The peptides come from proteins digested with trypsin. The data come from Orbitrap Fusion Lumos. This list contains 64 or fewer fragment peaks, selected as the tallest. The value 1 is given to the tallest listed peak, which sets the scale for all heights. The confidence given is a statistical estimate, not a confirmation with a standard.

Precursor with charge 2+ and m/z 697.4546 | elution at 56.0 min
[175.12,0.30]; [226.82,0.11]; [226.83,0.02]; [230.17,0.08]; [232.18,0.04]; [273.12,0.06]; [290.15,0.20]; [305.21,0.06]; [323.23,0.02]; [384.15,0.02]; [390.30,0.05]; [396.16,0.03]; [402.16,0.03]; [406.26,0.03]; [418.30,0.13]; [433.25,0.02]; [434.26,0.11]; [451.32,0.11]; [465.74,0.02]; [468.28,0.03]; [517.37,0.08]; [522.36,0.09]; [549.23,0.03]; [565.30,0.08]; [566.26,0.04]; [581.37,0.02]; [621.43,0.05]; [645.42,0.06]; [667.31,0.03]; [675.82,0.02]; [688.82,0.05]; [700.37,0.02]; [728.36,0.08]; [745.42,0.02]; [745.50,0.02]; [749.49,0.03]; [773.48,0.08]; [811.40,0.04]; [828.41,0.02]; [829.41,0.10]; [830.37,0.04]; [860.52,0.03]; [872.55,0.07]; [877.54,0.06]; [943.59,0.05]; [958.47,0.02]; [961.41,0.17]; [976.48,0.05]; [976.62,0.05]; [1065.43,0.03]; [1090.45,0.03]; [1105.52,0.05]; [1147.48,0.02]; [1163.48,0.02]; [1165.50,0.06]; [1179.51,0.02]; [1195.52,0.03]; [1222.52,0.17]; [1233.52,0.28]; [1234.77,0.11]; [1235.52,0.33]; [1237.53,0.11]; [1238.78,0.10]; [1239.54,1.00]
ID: (tmtpro)-LVQQVAK(tmtpro)
Confidence: very strong, 99%
Next best: none close
PTMs: a TMTpro tag on the N-terminus and a TMTpro tag on K7
Monoisotopic mass: 1392.8950 Da
Precursor error: -0.2 ppm
Share of listed intensity explained: 19%
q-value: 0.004
Measured neutral mass: 1392.895 Da
Termini: one end was not made by the enzyme
Order not fixed by the main ion series: none
Fragment assignments:
418.30 b1
451.32 y1
522.36 y2
773.48 b4
517.37 b2
872.55 b5
305.21 cleaved tag
645.42 b3
877.54 y5
976.62 y6
390.30 a1
621.43 y3
943.59 b6
749.49 y4
860.52 y5-17